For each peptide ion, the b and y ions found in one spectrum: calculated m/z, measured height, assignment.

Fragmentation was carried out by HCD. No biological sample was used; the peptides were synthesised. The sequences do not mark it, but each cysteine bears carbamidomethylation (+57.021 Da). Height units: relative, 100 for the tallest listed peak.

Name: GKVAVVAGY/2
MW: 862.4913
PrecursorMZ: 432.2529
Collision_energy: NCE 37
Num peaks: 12
182.081 100 y1+
186.124 16 b2+
239.103 52 y2+
285.192 10 b3+
310.140 5 y3+
356.229 21 b4+
409.208 1 y4+
455.298 25 b5+
554.366 11 b6+
625.403 2 b7+
678.382 1 y7+
682.425 1 b8+

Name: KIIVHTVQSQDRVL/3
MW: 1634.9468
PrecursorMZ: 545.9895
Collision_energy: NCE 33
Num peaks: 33
132.102 27 y1+
231.170 6 y2+
242.186 17 b2+
296.202 57 b5++
315.682 1 y5++
346.726 71 b6++
355.270 8 b3+
359.198 4 y6++
387.271 53 y3+
396.261 19 b7++
423.227 6 y7++
454.339 17 b4+
460.290 11 b8++
472.762 2 y8++
502.298 33 y4+
503.806 2 b9++
523.285 2 y9++
591.398 22 b5+
591.815 86 y10++
625.349 2 b11++
630.357 27 y5+
641.349 25 y11++
692.445 10 b6+
697.891 49 y12++
703.399 4 b12++
717.389 98 y6+
754.433 45 y13++
791.514 7 b7+
845.448 100 y7+
919.572 1 b8+
944.516 39 y8+
1045.564 37 y9+
1182.623 4 y10+

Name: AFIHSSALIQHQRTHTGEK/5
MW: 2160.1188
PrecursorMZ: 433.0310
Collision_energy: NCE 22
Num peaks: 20
147.113 6 y1+
219.113 27 b2+
365.188 4 y9+++
434.225 4 y4+
445.569 19 y11+++
478.749 16 y8++
483.264 31 y12+++
506.943 28 y13+++
535.953 22 y14+++
547.279 60 y9++
564.964 99 y15+++
610.650 100 y16+++
611.308 80 y10++
643.320 12 b6+
648.345 4 y17+++
667.850 29 y11++
714.357 5 b7+
724.392 12 y12++
759.910 17 y13++
846.942 4 y15++